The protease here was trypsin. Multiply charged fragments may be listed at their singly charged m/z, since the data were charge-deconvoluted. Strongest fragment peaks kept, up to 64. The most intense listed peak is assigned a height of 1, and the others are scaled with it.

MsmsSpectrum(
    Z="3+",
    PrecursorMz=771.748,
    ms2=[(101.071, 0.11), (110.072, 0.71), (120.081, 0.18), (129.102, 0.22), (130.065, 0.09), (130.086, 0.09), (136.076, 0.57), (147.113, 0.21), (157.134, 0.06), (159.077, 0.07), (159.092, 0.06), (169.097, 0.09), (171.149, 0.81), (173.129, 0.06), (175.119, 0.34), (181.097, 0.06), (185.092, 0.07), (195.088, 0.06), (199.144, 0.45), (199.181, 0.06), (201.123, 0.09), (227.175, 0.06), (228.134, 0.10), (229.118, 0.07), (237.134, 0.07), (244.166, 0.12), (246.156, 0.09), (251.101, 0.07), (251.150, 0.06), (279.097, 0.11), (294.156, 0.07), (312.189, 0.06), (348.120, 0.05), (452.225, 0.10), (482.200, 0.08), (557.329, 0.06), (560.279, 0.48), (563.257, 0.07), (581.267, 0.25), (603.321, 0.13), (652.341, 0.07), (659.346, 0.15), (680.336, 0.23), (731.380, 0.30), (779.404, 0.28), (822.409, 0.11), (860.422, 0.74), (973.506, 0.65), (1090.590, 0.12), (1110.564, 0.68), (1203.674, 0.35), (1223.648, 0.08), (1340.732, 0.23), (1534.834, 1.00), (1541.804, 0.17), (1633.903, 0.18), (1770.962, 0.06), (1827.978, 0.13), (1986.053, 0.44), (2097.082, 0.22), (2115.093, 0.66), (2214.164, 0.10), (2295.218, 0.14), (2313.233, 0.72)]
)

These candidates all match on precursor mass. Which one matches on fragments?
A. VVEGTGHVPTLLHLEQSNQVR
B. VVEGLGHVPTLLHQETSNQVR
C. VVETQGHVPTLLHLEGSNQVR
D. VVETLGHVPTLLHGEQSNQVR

A fits best.

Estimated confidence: very high
Identified fragments: 101.071 is imm. Q, 110.072 is imm. H, 159.077 is int. GT, 171.149 is a2, 175.119 is y1, 195.088 is int. GH, 199.144 is b2, 199.181 is int. LL-CO, 201.123 is int. VE-CO, 227.175 is int. LL, 228.134 is int. QV, 229.118 is int. VE, 237.134 is int. HV, 251.150 is int. LH, 294.156 is int. GHV, 312.189 is int. PTL, 603.321 is y5, 652.341 is a7, 680.336 is b7, 731.380 is y6, 779.404 is b8, 860.422 is y7, 973.506 is y8, 1090.590 is b11, 1110.564 is y9, 1203.674 is b12, 1223.648 is y10, 1340.732 is b13, 1534.834 is y13, 1633.903 is y14, 1770.962 is y15, 1827.978 is y16, 1986.053 is y18, 2097.082 is y19-H2O, 2115.093 is y19, 2214.164 is y20, 2313.233 is parent